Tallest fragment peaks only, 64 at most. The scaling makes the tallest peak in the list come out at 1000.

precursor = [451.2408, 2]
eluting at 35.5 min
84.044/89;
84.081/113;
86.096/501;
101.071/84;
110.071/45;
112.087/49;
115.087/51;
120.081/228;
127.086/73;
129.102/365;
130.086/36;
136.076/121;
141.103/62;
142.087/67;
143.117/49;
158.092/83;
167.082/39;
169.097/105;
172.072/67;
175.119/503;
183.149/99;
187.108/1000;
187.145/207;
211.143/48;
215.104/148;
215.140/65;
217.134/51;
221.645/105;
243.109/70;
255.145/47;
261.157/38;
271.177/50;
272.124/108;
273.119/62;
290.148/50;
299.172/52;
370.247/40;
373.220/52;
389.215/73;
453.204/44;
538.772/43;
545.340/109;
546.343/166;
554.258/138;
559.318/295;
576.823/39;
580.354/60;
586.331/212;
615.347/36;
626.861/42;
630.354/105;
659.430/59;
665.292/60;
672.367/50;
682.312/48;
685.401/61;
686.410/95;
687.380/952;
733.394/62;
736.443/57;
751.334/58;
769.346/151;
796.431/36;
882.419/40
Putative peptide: DVGAGLVDR
Conf.: 0.99
PTMs: none | Error: +0.6 ppm | Explained intensity: 49% | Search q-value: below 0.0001 | Protein: DNA-directed RNA polymerase subunit (POLR2A, S8EXC5) | Residues: 609-617 | Order not shown by the fragments: D1-V2, G5-L6
Annotation: y1 (175.119); y2 (290.148); y3 (389.215); y5 (559.318); y6 (630.354); y7 (687.380); b2 (215.104); b3 (272.124); y1-NH3 (158.092); y2-NH3 (273.119); a2 (187.108); GAGL internal (299.172); L/I immonium (86.096); R-NH3 immonium (112.087)

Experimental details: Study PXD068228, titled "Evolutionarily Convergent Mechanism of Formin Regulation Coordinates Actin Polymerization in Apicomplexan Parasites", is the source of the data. The origin of the sample is Toxoplasma gondii ME49. Conditions of this sample: strain: ME49; extract: in-gel tryptic digest. Enzyme: trypsin. Instrument used: Orbitrap Eclipse.